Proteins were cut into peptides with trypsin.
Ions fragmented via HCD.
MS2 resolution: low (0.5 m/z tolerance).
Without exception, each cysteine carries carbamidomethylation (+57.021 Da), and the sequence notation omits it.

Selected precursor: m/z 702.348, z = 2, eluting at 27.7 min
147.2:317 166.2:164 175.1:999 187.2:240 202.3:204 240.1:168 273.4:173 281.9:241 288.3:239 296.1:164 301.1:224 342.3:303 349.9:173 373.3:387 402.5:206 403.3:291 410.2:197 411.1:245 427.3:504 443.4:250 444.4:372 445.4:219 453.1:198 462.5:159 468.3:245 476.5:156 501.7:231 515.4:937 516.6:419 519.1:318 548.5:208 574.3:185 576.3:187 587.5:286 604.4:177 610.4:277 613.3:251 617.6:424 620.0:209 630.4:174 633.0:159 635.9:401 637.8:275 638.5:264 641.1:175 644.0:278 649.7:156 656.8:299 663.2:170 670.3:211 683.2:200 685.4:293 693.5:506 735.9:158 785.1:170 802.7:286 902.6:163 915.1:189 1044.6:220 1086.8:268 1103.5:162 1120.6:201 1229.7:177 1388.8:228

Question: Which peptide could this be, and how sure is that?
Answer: SGGVTAEQDDLRR (confidence 0.99)

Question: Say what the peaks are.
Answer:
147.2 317 unknown
166.2 164 unknown
175.1 999 y1+
187.2 240 unknown
202.3 204 b3+
240.1 168 unknown
273.4 173 unknown
281.9 241 unknown
288.3 239 unknown
296.1 164 unknown
301.1 224 b4+
342.3 303 unknown
349.9 173 unknown
373.3 387 unknown
402.5 206 unknown
403.3 291 unknown
410.2 197 unknown
411.1 245 unknown
427.3 504 y3-NH3+
443.4 250 unknown
444.4 372 y3+
445.4 219 unknown
453.1 198 unknown
462.5 159 unknown
468.3 245 unknown
476.5 156 unknown
501.7 231 y8++
515.4 937 unknown
516.6 419 unknown
519.1 318 unknown
548.5 208 unknown
574.3 185 unknown
576.3 187 unknown
587.5 286 unknown
604.4 177 unknown
610.4 277 unknown
613.3 251 unknown
617.6 424 unknown
620.0 209 unknown
630.4 174 y11++
633.0 159 unknown
635.9 401 unknown
637.8 275 unknown
638.5 264 unknown
641.1 175 unknown
644.0 278 unknown
649.7 156 unknown
656.8 299 unknown
663.2 170 unknown
670.3 211 unknown
683.2 200 unknown
685.4 293 unknown
693.5 506 parent-H2O++
735.9 158 unknown
785.1 170 unknown
802.7 286 y6+
902.6 163 unknown
915.1 189 unknown
1044.6 220 unknown
1086.8 268 unknown
1103.5 162 y9+
1120.6 201 unknown
1229.7 177 b12+
1388.8 228 unknown

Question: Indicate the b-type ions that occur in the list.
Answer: b3, b4 and b12.

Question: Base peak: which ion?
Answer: mz=175.1; ion=y1+; description=the last residue (R), charge 1+

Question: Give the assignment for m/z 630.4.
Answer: m/z 630.4, ion y11++, the last 11 residues (GVTAEQDDLRR), charge 2+.